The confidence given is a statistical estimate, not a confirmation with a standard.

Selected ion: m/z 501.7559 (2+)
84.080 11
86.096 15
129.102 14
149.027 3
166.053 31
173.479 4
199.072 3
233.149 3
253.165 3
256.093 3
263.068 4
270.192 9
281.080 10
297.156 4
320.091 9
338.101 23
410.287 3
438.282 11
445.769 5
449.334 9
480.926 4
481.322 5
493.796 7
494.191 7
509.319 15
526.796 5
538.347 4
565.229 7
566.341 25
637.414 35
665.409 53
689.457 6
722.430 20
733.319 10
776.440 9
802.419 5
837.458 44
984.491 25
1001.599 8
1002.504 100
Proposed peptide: RLPAAGVGDM(ox) (99%)
Modifications: oxidation on M10; Formula: C41H71N13O14S; Calculated mass: 1001.4964 Da; Precursor error: +0.8 ppm; Matched intensity: 78%; Bonds covered: 7 of 9; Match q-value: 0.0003; Source protein: Large ribosomal subunit protein uL14 (RPL23, P62829); Residues: 51-60; Taxon: Homo sapiens; Measured neutral mass: 1001.497 Da; Order taken from the database: R1-L2, P3-A4
Fragment assignments: 1002.504 p, 665.409 b7, 837.458 b9, 637.414 a7, 166.053 y1, 566.341 b6, 338.101 y3, 722.430 b8, 509.319 b5, 86.096 Imm-L/I, 438.282 b4, 281.080 y2, 733.319 y8, 270.192 b2, 320.091 y3-18, 494.191 y5, 565.229 y6, 481.322 a5, 538.347 a6, 263.068 y2-18, 297.156 internal PAAG, 410.287 a4, 253.165 b2-17

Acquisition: Species of origin: Homo sapiens. The sample: run type: fraction series; strain: SK-N-MC expressing HLA-A*02:01; material: cells; health: Ewing sarcoma; treatment: untreated; extract: HLA class I peptides (bb7.2 immunoprecipitation); fraction: 6. Proteolytic digestion was not part of the sample preparation. Acquisition was done on Orbitrap Fusion.